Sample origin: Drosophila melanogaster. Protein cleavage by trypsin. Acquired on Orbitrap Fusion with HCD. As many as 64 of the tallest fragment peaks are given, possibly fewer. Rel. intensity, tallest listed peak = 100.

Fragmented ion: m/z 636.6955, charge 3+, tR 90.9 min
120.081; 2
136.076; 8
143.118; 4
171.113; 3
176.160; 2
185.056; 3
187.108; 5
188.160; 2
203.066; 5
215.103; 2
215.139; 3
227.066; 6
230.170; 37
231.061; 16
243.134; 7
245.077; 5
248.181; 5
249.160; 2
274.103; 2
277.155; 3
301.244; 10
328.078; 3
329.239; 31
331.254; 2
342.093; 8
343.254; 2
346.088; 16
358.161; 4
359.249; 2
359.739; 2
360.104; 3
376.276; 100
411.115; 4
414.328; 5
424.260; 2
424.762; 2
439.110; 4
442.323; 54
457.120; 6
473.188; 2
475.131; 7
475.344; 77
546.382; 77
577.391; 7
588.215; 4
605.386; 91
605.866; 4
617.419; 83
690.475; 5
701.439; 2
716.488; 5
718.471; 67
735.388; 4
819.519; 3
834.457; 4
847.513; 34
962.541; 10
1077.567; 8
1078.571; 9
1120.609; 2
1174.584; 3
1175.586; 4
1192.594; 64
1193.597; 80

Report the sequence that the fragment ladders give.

Converting the precursor at m/z 636.6955 (3+) to neutral mass gives 1907.065 Da.

y series, read from the C-terminus, beginning at water plus a proton (19.018):
y1 376.276: +357.258 = K(+229.16)
y2 475.344: +99.068 = V
y3 546.382: +71.038 = A
y4 617.419: +71.037 = A
y5 716.488: +99.069 = V
Last y ion to MH+: 1191.58 = a gap of unknown composition

With a proton (1.007) as the starting point, the b ladder from the N-terminus reads:
b1 329.239: +328.232 = V with the terminal +229.16
b2 442.323: +113.084 = L/I
b3 605.386: +163.063 = Y
b4 718.471: +113.085 = L/I
b5 847.513: +129.042 = E
b6 962.541: +115.028 = D
b7 1077.567: +115.026 = D
b8 1192.594: +115.027 = D

For the matched peptide, [+229.1629]-VIYLEDDDVAAVK[+229.1629], the calculated mass is 1907.066 Da. The masses do not tell L from I, so that choice is not read from the ladders.

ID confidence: near certain, 99%
Assignments:
376.276  y1
475.344  y2
546.382  y3
617.419  y4
716.488  y5
329.239  b1
442.323  b2
605.386  b3
718.471  b4
847.513  b5
962.541  b6
1077.567  b7
1192.594  b8
359.249  y1-NH3
1174.584  b8-H2O
301.244  a1
414.328  a2
577.391  a3
690.475  a4
819.519  a5
143.118  int VA-CO
171.113  int VA
187.108  int DV-CO
203.066  int DD-CO
215.103  int DV
215.139  int LE-CO
227.066  int ED-H2O
231.061  int DD
243.134  int LE
245.077  int ED
249.160  int IY-CO
277.155  int IY
342.093  int EDD-H2O
346.088  int DDD
358.161  int LED
360.104  int EDD
473.188  int LEDD
475.131  int EDDD
136.076  immonium Y
230.170  whole tag
1078.571  b7 isotope
1175.586  b8-H2O isotope
1193.597  b8 isotope